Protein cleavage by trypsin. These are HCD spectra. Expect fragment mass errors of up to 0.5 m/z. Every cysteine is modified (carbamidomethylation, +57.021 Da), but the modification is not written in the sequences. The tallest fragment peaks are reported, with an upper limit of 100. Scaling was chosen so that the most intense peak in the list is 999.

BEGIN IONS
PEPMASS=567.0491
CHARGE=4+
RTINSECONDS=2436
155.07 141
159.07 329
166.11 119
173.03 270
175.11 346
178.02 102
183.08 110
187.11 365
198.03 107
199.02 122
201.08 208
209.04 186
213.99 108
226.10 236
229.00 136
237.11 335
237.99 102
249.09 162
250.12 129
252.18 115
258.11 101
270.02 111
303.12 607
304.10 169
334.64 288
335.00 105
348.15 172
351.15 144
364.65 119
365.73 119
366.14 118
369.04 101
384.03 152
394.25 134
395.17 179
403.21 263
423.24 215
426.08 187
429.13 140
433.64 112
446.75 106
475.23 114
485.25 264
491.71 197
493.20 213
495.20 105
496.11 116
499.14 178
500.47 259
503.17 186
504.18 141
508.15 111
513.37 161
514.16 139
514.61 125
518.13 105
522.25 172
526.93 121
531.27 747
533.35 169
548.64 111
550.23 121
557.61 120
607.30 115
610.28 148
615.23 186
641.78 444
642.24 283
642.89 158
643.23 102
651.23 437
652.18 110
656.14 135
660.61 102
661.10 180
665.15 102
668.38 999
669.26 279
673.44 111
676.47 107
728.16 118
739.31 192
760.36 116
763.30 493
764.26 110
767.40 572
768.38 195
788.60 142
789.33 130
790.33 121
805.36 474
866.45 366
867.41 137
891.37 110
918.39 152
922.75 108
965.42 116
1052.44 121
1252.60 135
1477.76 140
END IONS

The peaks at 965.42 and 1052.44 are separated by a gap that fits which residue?
The separation is 87.02, consistent with serine (S) at residue mass 87.03.

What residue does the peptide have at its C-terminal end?
Arginine (R).

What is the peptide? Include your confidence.
#1 VSVHVEHPQEASVVVHQVER: 99%

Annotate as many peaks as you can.
a2 159.07; y1 175.11; b2 187.11; y5++ 334.64; y3 403.21; b4 423.24; b5 522.25; y9++ 526.93; y4 531.27; b11++ 607.30; b12-H2O++ 641.78; b12++ or b6 651.23; y5 668.38; y5 isotope 669.26; y13++ 739.31; a7 760.36; y6 767.40; y6 isotope 768.38; y7 866.45; y8 965.42; y9 1052.44; y11 1252.60; y13 1477.76

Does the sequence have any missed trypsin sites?
There are none.

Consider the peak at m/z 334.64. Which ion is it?
The ion y5++ gives the peak at m/z 334.64; it corresponds to the last 5 residues (HQVER), charge 2+.

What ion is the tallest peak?
m/z 668.38 is y5: the last 5 residues (HQVER), charge 1+.

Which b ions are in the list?
b2, b4, b5 and b11.